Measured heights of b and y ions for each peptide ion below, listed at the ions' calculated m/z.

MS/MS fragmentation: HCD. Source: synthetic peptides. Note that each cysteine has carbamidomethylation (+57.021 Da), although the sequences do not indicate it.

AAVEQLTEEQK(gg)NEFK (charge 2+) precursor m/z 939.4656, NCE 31
m/z 143.081 height 11 assignment b2
m/z 147.113 height 7 assignment y1
m/z 242.150 height 36 assignment b3
m/z 294.181 height 23 assignment y2
m/z 371.193 height 32 assignment b4
m/z 423.224 height 6 assignment y3
m/z 499.251 height 25 assignment b5
m/z 537.267 height 26 assignment y4
m/z 583.278 height 4 assignment y8²⁺
m/z 612.335 height 18 assignment b6
m/z 633.802 height 2 assignment y9²⁺
m/z 690.344 height 3 assignment y10²⁺
m/z 713.383 height 5 assignment b7
m/z 754.373 height 4 assignment y11²⁺
m/z 779.405 height 25 assignment y5
m/z 818.894 height 6 assignment y12²⁺
m/z 842.425 height 3 assignment b8
m/z 868.429 height 5 assignment y13²⁺
m/z 907.463 height 22 assignment y6
m/z 971.468 height 6 assignment b9
m/z 1036.506 height 39 assignment y7
m/z 1099.527 height 2 assignment b10
m/z 1165.548 height 42 assignment y8
m/z 1266.596 height 100 assignment y9
m/z 1379.680 height 46 assignment y10
m/z 1507.739 height 14 assignment y11
m/z 1636.781 height 9 assignment y12

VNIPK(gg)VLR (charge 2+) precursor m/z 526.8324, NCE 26
m/z 175.119 height 3 assignment y1
m/z 214.119 height 60 assignment b2
m/z 288.203 height 2 assignment y2
m/z 327.203 height 11 assignment b3
m/z 363.735 height 35 assignment y5²⁺
m/z 387.271 height 2 assignment y3
m/z 420.277 height 19 assignment y6²⁺
m/z 477.298 height 3 assignment y7²⁺
m/z 629.409 height 3 assignment y4
m/z 726.462 height 100 assignment y5
m/z 839.546 height 15 assignment y6
m/z 953.589 height 3 assignment y7

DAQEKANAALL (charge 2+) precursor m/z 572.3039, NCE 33
m/z 132.102 height 52 assignment y1
m/z 187.071 height 31 assignment b2
m/z 245.186 height 99 assignment y2
m/z 315.130 height 28 assignment b3
m/z 379.177 height 19 assignment b7²⁺
m/z 414.696 height 56 assignment b8²⁺
m/z 444.173 height 26 assignment b4
m/z 450.215 height 8 assignment b9²⁺
m/z 572.267 height 11 assignment b5
m/z 643.305 height 26 assignment b6
m/z 700.435 height 5 assignment y7
m/z 757.348 height 34 assignment b7
m/z 828.385 height 81 assignment b8
m/z 899.422 height 100 assignment b9
m/z 957.536 height 5 assignment y9
m/z 1012.506 height 8 assignment b10

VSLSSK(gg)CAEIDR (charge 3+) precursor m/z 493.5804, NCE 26
m/z 175.119 height 9 assignment y1
m/z 187.108 height 32 assignment b2
m/z 290.146 height 12 assignment y2
m/z 300.192 height 2 assignment b3
m/z 382.174 height 5 assignment y6²⁺
m/z 387.224 height 3 assignment b4
m/z 403.230 height 22 assignment y3
m/z 438.716 height 1 assignment b7²⁺
m/z 474.234 height 2 assignment b8²⁺
m/z 503.243 height 18 assignment y7²⁺
m/z 532.273 height 30 assignment y4
m/z 538.756 height 1 assignment b9²⁺
m/z 546.759 height 39 assignment y8²⁺
m/z 590.275 height 88 assignment y9²⁺
m/z 603.310 height 29 assignment y5
m/z 646.817 height 87 assignment y10²⁺
m/z 690.333 height 100 assignment y11²⁺
m/z 716.394 height 2 assignment b6
m/z 763.340 height 35 assignment y6
m/z 1005.478 height 4 assignment y7
m/z 1092.510 height 5 assignment y8
m/z 1179.542 height 5 assignment y9

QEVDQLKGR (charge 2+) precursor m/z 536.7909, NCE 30
m/z 175.119 height 31 assignment y1
m/z 232.140 height 62 assignment y2
m/z 258.108 height 46 assignment b2
m/z 301.193 height 23 assignment y5²⁺
m/z 357.177 height 15 assignment b3
m/z 358.706 height 23 assignment y6²⁺
m/z 360.235 height 54 assignment y3
m/z 408.240 height 38 assignment y7²⁺
m/z 472.204 height 15 assignment b4
m/z 472.762 height 8 assignment y8²⁺
m/z 473.319 height 46 assignment y4
m/z 601.378 height 54 assignment y5
m/z 716.405 height 85 assignment y6
m/z 815.473 height 100 assignment y7
m/z 944.516 height 15 assignment y8

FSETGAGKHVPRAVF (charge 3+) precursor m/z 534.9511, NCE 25
m/z 166.086 height 4 assignment y1
m/z 235.108 height 26 assignment b2
m/z 295.176 height 2 assignment y5²⁺
m/z 364.150 height 3 assignment b3
m/z 413.240 height 7 assignment y7²⁺
m/z 458.220 height 6 assignment b9²⁺
m/z 465.198 height 3 assignment b4
m/z 477.288 height 1 assignment y8²⁺
m/z 505.798 height 2 assignment y9²⁺
m/z 507.754 height 16 assignment b10²⁺
m/z 541.317 height 2 assignment y10²⁺
m/z 569.828 height 24 assignment y11²⁺
m/z 589.346 height 34 assignment y5
m/z 620.352 height 51 assignment y12²⁺
m/z 684.873 height 93 assignment y13²⁺
m/z 688.414 height 6 assignment y6
m/z 719.383 height 12 assignment b14²⁺
m/z 728.389 height 100 assignment y14²⁺
m/z 825.473 height 5 assignment y7
m/z 915.432 height 2 assignment b9

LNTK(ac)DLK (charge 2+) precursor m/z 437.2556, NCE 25
m/z 147.113 height 14 assignment y1
m/z 228.134 height 34 assignment b2
m/z 260.197 height 45 assignment y2
m/z 323.692 height 3 assignment y5²⁺
m/z 329.182 height 5 assignment b3
m/z 375.224 height 8 assignment y3
m/z 380.714 height 5 assignment y6²⁺
m/z 545.329 height 17 assignment y4
m/z 614.314 height 12 assignment b5
m/z 646.377 height 100 assignment y5
m/z 727.398 height 3 assignment b6
m/z 760.420 height 83 assignment y6

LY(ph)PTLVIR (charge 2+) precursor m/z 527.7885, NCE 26
m/z 175.119 height 2 assignment y1
m/z 288.203 height 2 assignment y2
m/z 349.732 height 16 assignment y6²⁺
m/z 357.121 height 63 assignment b2
m/z 387.271 height 4 assignment y3
m/z 471.246 height 4 assignment y7²⁺
m/z 500.355 height 3 assignment y4
m/z 601.403 height 4 assignment y5
m/z 698.456 height 100 assignment y6
m/z 767.374 height 1 assignment b6
m/z 941.486 height 6 assignment y7

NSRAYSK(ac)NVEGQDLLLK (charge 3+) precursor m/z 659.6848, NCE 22
m/z 147.113 height 9 assignment y1
m/z 260.197 height 12 assignment y2
m/z 373.281 height 7 assignment y3
m/z 425.214 height 9 assignment b7²⁺
m/z 458.261 height 4 assignment y8²⁺
m/z 482.236 height 52 assignment b8²⁺
m/z 507.795 height 10 assignment y9²⁺
m/z 531.770 height 74 assignment b9²⁺
m/z 564.817 height 4 assignment y10²⁺
m/z 592.284 height 18 assignment b5
m/z 596.291 height 22 assignment b10²⁺
m/z 601.392 height 4 assignment y5
m/z 624.802 height 2 assignment b11²⁺
m/z 649.869 height 2 assignment y11²⁺
m/z 679.316 height 6 assignment b6
m/z 693.385 height 3 assignment y12²⁺
m/z 729.451 height 7 assignment y6
m/z 746.345 height 4 assignment b13²⁺
m/z 786.472 height 64 assignment y7
m/z 802.887 height 5 assignment b14²⁺
m/z 849.421 height 18 assignment b7
m/z 859.429 height 8 assignment b15²⁺
m/z 915.515 height 100 assignment y8
m/z 915.971 height 2 assignment b16²⁺
m/z 963.464 height 20 assignment b8
m/z 1014.583 height 15 assignment y9
m/z 1062.533 height 8 assignment b9
m/z 1128.626 height 9 assignment y10